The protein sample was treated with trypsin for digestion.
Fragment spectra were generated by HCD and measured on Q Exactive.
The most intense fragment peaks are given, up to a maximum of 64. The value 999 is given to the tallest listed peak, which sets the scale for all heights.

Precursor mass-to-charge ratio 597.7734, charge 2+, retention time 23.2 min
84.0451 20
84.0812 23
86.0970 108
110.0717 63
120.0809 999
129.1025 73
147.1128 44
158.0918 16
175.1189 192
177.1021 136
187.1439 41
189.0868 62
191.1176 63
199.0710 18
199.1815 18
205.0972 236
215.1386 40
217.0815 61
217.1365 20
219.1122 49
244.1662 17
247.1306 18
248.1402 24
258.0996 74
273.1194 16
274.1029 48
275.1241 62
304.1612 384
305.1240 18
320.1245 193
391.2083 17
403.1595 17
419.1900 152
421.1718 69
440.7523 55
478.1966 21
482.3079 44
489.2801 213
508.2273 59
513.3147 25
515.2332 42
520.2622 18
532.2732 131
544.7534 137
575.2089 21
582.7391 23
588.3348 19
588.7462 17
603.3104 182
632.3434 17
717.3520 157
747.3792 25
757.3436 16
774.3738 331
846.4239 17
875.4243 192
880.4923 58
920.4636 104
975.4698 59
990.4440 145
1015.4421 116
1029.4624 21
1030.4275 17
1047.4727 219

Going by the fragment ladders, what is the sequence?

The precursor's neutral mass is 1193.532 Da, given m/z 597.7734 and charge 2+.

Take water plus a proton (19.018) as the start and read the y series from the C-terminus:
y1 175.1189: +156.1011 = R
y2 304.1612: +129.0423 = E
y3 419.1900: +115.0288 = D
y4 532.2732: +113.0832 = L/I
y5 603.3104: +71.0372 = A
y6 717.3520: +114.0416 = N
y7 774.3738: +57.0218 = G
y8 875.4243: +101.0505 = T
y9 990.4440: +115.0197 = D
y10 1047.4727: +57.0287 = G
Going from the last y ion to the whole peptide (MH+): 147.07 = F

The b series is read from the N-terminus and starts from a proton (1.007):
b2 205.0972: +204.0899 = a gap that fits F + G (order open)
b3 320.1245: +115.0273 = D
b4 421.1718: +101.0473 = T
b5 478.1966: +57.0248 = G

Record: peptide FGDTGNALDER, matched; mass 1193.531 Da, calculated. The mass differences alone cannot distinguish L from I.

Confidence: 0.99
Fragment matches:
175.1189,y1
304.1612,y2
419.1900,y3
532.2732,y4
603.3104,y5
717.3520,y6
774.3738,y7
875.4243,y8
990.4440,y9
1047.4727,y10
205.0972,b2
320.1245,b3
421.1718,b4
478.1966,b5
158.0918,y1-NH3
757.3436,y7-NH3
1029.4624,y10-H2O
515.2332,y10-H2O^2
403.1595,b4-H2O
575.2089,b6-NH3
177.1021,a2
189.0868,internal-DT-CO
199.0710,internal-DT-H2O
217.0815,internal-DT
273.1194,internal-TGN
274.1029,internal-GDT
84.0451,immonium E-H2O
86.0970,immonium L/I
120.0809,immonium F